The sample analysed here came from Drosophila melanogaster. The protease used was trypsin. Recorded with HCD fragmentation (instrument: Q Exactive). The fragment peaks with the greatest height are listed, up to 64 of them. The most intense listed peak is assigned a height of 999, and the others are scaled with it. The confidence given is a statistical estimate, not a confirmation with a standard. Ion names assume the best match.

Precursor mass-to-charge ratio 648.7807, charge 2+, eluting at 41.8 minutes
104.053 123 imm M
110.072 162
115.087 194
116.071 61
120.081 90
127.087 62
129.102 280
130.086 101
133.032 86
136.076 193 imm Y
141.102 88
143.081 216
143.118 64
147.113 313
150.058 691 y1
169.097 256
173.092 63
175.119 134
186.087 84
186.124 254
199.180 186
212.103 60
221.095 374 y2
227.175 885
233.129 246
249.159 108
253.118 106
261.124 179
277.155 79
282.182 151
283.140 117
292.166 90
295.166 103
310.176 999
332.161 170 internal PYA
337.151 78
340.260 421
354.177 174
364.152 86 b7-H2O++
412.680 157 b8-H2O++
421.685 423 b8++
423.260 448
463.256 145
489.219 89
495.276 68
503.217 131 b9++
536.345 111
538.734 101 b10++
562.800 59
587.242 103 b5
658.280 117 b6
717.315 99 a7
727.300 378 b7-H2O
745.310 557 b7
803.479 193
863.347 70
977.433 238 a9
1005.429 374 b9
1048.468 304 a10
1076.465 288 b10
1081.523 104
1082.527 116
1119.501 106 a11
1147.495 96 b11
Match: ADRDEASPYAAM
ID confidence: 99%
Formula: C53H81N15O21S
Theoretical neutral mass: 1295.5452 Da
Matched intensity: 39%
Bonds covered: 7 of 11
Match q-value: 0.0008
From protein: Small ribosomal subunit protein uS11A (RpS14a, C0HKA0)
Protein positions: 64-75
Measured neutral mass: 1295.547 Da
Termini: one end was not made by the enzyme
Order not shown by the fragments: A1-E5